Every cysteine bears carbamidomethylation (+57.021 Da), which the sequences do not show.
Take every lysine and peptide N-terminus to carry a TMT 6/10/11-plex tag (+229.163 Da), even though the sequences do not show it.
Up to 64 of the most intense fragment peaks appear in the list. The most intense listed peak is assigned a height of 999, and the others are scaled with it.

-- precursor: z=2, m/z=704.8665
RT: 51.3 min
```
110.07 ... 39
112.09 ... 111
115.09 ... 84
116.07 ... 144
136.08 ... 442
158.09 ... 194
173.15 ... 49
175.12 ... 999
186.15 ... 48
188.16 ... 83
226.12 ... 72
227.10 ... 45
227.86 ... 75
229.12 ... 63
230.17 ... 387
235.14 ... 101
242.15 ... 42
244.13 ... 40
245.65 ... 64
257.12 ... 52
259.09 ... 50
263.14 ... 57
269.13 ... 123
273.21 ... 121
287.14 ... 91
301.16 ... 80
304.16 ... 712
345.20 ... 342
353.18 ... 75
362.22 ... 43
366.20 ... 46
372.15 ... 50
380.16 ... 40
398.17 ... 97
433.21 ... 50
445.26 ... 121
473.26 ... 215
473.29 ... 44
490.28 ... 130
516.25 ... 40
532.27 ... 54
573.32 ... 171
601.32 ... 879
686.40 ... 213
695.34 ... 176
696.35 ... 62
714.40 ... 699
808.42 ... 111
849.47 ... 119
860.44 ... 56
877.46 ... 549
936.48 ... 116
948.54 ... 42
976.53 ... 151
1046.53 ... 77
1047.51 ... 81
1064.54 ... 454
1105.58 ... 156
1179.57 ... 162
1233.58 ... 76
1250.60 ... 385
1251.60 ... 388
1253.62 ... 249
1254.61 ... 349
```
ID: DQQIYVEER
Match confidence: almost certain
Modified residues: only the fixed ones
Formula: C58[13C]4H98N15[15N]O21
Theoretical neutral mass: 1407.7197 Da
Error: -0.9 ppm
Matched intensity: 72%
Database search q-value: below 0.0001
Protein's organism: Drosophila melanogaster
Neutral mass: 1407.718 Da
Order not shown by the fragments: none
Fragment annotation:
y1	175.12
b3	601.32
y2	304.16
b4	714.40
b5	877.46
y8	1064.54
Y immonium	136.08
tag ion	230.17
b1	345.20
b2	473.26
a4	686.40
y1-NH3	158.09
y5	695.34
a3	573.32
b7	1105.58
b6	976.53
a2	445.26
a5	849.47
y7	936.48
y6	808.42
R-NH3 immonium	112.09
internal YV-CO	235.14
y2-NH3	287.14
y8-NH3	1047.51
y8-H2O	1046.53
internal VE	229.12
prec-NH3++	696.35
internal YV	263.14
b5-NH3	860.44
y4	532.27
internal QQ	257.12
internal EE	259.09
y3	433.21
internal QI	242.15
a6	948.54

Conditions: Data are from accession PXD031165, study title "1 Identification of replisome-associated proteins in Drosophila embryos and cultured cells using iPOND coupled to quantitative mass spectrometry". The analysed material came from Drosophila melanogaster. The sample: extract: iPOND streptavidin pull-down of EdU-labelled nascent chromatin; multiplexed conditions: EdU pulse and thymidine chase replicates. The enzyme used for digestion was trypsin. The fragmentation method was HCD.